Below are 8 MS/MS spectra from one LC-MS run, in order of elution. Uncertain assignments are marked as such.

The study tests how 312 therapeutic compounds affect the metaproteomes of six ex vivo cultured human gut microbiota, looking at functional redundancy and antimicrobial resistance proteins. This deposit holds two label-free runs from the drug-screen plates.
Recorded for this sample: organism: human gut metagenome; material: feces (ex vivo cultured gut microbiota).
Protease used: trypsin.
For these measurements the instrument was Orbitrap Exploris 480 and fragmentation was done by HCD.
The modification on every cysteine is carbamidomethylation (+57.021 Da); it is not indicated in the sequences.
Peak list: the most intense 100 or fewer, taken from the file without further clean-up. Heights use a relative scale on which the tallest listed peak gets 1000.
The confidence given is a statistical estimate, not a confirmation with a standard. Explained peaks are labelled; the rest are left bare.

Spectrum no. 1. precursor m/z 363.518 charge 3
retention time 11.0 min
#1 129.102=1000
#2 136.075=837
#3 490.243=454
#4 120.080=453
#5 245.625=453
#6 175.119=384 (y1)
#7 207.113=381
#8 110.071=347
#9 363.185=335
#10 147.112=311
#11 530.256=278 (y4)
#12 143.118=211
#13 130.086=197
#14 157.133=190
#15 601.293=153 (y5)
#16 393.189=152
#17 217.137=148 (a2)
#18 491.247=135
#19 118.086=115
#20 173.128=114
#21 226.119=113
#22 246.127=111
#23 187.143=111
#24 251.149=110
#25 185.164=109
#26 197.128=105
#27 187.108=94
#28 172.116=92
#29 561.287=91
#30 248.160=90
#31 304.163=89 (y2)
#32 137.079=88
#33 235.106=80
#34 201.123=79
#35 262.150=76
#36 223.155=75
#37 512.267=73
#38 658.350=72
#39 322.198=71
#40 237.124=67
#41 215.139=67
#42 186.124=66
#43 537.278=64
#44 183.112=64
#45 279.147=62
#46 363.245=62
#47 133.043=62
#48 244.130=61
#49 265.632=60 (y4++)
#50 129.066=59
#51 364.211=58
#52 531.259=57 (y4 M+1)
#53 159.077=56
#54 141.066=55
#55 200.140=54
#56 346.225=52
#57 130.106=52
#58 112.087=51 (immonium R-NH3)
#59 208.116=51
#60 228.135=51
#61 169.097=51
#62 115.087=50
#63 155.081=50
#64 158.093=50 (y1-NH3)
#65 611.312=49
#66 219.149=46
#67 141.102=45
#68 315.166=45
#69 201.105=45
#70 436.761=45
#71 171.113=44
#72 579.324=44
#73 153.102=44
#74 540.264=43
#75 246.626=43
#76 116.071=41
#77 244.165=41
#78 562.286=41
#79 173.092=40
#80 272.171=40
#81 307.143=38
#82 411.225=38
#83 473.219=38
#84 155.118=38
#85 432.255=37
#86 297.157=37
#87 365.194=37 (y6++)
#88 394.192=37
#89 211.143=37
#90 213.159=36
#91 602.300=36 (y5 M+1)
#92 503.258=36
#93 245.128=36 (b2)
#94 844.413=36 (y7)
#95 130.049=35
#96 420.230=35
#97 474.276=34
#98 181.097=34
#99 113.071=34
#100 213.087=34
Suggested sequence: MIDKAPEER
Estimated confidence: high
Bonds covered: 6 of 8
Precursor neutral mass: 1087.532 Da
Stretches of unproven order: M1-I2, P6-E7

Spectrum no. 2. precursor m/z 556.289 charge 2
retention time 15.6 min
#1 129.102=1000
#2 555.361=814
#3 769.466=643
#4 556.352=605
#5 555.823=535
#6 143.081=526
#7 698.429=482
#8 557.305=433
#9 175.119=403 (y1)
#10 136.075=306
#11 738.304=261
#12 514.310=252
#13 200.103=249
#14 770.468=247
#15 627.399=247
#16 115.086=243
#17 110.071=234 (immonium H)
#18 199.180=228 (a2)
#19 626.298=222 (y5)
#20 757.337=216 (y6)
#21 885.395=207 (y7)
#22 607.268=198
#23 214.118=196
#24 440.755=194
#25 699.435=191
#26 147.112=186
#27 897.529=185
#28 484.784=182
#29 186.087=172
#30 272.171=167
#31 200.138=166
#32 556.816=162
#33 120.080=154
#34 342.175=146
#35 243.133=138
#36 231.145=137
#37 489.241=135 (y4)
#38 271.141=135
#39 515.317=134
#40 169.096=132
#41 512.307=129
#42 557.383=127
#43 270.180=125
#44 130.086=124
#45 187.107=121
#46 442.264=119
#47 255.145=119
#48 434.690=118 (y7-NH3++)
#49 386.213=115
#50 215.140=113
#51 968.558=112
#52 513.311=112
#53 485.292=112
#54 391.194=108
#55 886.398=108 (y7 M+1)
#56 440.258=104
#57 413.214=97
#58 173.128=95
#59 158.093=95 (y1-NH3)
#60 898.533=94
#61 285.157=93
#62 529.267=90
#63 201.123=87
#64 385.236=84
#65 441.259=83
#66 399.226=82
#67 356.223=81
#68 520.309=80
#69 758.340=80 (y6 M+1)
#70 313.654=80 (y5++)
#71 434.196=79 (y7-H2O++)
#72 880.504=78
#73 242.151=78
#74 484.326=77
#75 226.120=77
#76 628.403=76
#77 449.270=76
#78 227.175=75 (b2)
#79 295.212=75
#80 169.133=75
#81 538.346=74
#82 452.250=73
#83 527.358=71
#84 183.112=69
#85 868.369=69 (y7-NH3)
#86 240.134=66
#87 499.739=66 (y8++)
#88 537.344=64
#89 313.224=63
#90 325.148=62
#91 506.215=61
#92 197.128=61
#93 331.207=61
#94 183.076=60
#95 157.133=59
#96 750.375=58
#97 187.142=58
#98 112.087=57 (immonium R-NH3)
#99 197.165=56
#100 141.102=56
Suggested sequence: LLQMHANER
Estimated confidence: high
Bonds covered: 6 of 8
Precursor neutral mass: 1110.563 Da
Stretches of unproven order: A6-E8

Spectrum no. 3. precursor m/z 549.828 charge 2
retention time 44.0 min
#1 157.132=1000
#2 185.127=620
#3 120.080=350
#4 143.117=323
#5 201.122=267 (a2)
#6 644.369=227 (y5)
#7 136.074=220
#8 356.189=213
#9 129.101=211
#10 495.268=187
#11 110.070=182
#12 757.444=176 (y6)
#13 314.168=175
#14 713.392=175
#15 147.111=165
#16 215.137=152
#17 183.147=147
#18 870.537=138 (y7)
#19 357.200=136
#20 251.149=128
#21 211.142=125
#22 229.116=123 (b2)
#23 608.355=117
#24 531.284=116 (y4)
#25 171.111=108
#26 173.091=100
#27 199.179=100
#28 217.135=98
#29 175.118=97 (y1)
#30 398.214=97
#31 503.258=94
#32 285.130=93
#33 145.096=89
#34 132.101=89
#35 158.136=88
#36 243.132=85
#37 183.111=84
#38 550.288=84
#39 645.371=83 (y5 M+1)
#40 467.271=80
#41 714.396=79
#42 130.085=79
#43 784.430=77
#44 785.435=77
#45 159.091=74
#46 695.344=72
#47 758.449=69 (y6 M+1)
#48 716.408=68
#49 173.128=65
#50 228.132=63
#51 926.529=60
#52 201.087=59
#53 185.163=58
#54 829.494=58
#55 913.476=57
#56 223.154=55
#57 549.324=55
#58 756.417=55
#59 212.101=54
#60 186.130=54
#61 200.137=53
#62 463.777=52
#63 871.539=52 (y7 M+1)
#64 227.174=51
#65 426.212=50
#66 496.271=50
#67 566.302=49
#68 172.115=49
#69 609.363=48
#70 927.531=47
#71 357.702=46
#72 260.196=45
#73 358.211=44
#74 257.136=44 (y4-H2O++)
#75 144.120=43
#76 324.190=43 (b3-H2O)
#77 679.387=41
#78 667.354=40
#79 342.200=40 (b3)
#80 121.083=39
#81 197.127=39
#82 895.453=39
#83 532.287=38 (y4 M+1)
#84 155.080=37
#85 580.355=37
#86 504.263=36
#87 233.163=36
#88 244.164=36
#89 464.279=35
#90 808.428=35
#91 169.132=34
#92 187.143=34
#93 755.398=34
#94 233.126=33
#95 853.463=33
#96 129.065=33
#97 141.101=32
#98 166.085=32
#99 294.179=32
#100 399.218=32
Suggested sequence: EVLLLENLR
Estimated confidence: high
Bonds covered: 5 of 8
Precursor neutral mass: 1097.641 Da
Stretches of unproven order: E1-V2, E6-L8

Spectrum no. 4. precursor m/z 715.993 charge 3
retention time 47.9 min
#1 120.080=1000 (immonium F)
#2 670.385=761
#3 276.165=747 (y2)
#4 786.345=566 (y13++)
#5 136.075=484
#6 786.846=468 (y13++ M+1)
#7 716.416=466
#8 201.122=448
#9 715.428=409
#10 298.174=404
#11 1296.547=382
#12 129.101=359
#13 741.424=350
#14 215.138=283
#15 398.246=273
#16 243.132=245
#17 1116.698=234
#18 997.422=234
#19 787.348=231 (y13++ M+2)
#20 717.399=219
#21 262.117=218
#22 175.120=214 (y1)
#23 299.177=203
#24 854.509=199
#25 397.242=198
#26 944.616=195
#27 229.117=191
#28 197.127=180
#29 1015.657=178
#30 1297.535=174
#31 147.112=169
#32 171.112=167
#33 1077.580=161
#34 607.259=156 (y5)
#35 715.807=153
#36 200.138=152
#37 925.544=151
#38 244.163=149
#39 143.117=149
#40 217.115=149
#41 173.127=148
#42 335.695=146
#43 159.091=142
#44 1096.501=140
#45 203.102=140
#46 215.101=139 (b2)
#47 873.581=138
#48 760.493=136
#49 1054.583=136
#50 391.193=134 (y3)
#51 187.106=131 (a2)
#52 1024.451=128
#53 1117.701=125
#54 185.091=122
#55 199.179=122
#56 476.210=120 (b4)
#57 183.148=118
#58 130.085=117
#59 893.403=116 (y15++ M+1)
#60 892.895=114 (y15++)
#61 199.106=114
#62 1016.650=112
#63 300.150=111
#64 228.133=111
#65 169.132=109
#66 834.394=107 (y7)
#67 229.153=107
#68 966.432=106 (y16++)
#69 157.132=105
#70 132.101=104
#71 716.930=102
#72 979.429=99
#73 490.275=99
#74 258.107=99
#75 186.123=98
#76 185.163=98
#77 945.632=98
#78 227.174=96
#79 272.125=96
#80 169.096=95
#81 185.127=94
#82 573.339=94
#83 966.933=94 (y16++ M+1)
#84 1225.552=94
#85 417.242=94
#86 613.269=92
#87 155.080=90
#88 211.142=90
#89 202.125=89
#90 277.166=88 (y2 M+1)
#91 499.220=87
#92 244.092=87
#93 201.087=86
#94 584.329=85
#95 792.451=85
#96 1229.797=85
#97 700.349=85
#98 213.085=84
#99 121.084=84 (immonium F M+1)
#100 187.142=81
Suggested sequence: VDFNVPLDENFNITDDTR with a sodium ion in place of a proton (+21.982 Da); the site is not settled
Estimated confidence: high
Precursor neutral mass: 2144.957 Da

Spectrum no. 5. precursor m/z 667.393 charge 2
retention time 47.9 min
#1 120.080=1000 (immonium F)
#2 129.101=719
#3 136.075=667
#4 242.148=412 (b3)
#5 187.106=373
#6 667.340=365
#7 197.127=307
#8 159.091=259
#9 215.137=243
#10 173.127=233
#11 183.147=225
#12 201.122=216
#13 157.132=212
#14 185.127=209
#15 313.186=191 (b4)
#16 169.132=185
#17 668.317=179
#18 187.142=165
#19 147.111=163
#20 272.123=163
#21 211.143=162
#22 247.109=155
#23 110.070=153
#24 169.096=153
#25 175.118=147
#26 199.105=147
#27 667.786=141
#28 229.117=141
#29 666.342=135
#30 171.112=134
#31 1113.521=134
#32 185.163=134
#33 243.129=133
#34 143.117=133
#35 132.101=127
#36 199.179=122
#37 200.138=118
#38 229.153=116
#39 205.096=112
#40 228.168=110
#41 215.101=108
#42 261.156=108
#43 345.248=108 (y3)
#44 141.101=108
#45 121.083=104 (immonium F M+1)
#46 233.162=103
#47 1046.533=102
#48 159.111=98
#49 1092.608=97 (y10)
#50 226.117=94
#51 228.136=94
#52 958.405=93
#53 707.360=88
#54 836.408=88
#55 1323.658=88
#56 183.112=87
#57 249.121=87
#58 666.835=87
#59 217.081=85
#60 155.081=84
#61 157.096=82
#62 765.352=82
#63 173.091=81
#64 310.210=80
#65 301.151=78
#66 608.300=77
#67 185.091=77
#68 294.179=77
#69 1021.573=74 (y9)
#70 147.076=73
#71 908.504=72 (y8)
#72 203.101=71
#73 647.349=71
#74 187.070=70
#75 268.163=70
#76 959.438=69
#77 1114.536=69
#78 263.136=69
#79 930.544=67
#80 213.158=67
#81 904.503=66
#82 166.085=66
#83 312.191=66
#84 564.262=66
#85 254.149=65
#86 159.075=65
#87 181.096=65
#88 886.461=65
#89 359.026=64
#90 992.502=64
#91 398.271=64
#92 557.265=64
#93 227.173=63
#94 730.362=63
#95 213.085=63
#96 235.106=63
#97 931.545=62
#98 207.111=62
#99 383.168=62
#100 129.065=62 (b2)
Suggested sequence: AGIALTDTFVKVV
Estimated confidence: low
Precursor neutral mass: 1332.771 Da

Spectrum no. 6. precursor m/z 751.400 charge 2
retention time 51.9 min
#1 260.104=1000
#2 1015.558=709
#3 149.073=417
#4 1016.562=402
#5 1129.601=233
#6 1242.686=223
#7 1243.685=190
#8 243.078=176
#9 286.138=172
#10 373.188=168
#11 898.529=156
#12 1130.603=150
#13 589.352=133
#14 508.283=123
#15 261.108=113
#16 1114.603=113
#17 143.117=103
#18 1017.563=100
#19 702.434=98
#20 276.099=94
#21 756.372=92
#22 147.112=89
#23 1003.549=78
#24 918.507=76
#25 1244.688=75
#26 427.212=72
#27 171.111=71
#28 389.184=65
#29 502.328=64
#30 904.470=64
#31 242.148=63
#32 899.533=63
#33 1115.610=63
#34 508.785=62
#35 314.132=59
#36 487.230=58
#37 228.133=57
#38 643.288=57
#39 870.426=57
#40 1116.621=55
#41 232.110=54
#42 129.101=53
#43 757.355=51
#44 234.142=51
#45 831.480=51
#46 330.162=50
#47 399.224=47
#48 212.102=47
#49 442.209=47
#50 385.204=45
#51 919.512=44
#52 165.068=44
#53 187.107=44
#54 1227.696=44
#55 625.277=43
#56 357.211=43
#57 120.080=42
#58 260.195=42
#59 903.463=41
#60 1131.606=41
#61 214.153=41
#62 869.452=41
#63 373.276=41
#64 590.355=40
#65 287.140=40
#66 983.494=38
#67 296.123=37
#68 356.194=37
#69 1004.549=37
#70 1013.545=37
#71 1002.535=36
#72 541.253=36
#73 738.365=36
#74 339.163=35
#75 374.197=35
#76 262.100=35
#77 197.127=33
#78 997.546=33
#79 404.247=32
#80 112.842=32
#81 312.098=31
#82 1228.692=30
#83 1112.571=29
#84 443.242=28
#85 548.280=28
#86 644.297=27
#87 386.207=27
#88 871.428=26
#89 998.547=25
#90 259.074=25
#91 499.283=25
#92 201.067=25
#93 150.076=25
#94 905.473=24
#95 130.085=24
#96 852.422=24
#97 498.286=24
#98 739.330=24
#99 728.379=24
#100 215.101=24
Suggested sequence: unknown
Precursor neutral mass: 1500.785 Da

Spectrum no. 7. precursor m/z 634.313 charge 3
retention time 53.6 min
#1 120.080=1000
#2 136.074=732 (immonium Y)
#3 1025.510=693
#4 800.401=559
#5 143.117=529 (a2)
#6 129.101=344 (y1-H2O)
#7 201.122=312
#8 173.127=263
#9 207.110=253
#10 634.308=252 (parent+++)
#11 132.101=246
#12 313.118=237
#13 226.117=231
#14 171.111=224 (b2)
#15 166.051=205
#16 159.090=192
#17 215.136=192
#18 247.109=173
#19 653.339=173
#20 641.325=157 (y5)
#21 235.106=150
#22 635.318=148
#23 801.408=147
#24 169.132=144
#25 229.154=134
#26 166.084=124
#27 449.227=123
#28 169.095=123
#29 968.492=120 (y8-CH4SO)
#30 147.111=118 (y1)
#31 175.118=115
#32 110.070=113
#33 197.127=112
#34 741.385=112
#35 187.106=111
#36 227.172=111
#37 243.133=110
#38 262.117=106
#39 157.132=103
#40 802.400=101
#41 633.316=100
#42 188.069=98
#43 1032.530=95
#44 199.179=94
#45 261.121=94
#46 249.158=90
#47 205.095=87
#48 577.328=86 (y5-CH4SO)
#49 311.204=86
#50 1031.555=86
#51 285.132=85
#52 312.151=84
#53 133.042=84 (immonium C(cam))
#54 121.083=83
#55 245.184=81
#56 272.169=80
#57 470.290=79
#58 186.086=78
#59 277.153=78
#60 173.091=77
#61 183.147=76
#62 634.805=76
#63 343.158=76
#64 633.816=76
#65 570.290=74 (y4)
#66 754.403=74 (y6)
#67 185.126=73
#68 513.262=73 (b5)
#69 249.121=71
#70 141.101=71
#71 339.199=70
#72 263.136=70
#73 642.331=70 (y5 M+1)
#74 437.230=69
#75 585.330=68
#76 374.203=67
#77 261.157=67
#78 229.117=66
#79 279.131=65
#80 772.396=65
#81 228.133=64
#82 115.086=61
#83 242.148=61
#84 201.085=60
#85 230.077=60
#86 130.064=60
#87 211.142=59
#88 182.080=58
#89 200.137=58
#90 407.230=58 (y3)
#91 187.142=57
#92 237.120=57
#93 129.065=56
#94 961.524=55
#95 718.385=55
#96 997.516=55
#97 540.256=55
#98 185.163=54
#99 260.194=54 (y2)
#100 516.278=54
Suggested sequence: GINDLCPVDYLAYM(+15.99)LK
Estimated confidence: high
Bonds covered: 8 of 15
Precursor neutral mass: 1899.917 Da
Stretches of unproven order: G1-I2, N3-L5, C6-Y10

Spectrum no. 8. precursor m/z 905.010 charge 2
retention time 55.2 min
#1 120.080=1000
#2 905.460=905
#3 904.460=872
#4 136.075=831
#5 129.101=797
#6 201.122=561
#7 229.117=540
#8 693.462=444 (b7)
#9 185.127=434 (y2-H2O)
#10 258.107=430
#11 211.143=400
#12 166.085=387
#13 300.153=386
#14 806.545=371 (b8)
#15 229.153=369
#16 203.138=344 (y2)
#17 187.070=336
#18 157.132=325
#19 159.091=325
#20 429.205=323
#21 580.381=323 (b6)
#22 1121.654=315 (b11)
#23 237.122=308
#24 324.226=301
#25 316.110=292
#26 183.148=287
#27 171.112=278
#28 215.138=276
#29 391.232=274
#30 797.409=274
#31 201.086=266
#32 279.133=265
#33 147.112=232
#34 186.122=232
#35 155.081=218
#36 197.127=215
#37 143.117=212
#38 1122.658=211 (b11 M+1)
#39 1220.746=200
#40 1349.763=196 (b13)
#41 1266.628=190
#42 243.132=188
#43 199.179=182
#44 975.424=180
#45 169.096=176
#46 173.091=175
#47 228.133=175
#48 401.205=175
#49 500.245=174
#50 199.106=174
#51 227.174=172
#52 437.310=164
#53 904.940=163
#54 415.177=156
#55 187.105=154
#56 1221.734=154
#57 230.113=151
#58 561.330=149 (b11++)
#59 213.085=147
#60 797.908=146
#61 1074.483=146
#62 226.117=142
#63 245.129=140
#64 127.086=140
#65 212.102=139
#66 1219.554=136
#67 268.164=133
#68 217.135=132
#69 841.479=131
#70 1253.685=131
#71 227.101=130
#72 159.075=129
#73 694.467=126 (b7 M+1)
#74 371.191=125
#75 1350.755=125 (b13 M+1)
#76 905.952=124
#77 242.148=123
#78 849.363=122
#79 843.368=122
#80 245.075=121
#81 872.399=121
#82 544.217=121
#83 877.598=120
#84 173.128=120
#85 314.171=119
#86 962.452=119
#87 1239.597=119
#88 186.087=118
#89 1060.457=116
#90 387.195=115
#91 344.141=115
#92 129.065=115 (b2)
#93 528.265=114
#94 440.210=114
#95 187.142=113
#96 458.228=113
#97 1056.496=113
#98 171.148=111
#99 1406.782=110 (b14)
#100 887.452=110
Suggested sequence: AGKPLLIIAEDVEGEALA
Estimated confidence: high
Bonds covered: 8 of 17
Precursor neutral mass: 1808.005 Da
Stretches of unproven order: A1-G2, K3-L6, A9-D11, V12-E13, E15-A16, L17-A18